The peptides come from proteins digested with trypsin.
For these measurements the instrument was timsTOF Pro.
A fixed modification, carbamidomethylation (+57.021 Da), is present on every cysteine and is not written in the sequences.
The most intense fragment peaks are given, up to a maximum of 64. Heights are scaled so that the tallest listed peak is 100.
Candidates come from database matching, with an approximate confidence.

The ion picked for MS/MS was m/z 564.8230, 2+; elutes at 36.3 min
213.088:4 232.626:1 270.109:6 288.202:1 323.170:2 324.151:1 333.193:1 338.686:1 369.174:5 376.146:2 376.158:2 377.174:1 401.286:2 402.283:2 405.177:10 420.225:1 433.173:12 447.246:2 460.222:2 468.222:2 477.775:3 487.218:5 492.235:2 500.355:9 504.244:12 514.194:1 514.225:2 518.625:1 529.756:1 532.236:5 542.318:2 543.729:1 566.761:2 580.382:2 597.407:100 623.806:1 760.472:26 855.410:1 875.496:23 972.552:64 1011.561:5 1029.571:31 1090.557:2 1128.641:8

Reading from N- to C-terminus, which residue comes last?
Arginine, R.

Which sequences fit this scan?
VGPDYPVIIR, probability 99%

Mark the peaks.
internal-PD at 213.088; internal-GPD at 270.109; y_2 at 288.202; b_4 at 369.174; y_3 at 401.286; internal-GPDY at 433.173; y_8-H2O++ at 477.775; y_4 at 500.355; a_5 at 504.244; b_5-H2O at 514.225; b_5 at 532.236; y_5-NH3 at 580.382; y_5 at 597.407; y_6 at 760.472; y_7 at 875.496; y_8 at 972.552; y_9-H2O at 1011.561; y_9 at 1029.571; parent at 1128.641

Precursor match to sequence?
The calculated m/z is 564.8242, so the error is -2.2 ppm.

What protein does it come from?
Old yellow enzyme (OYE)-family NADH:flavin oxidoreductase (CCNA_02213, A0A0H3C8H7), residues 211 to 220.

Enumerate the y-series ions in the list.
y2, y3, y4, y5, y6, y7, y8 and y9.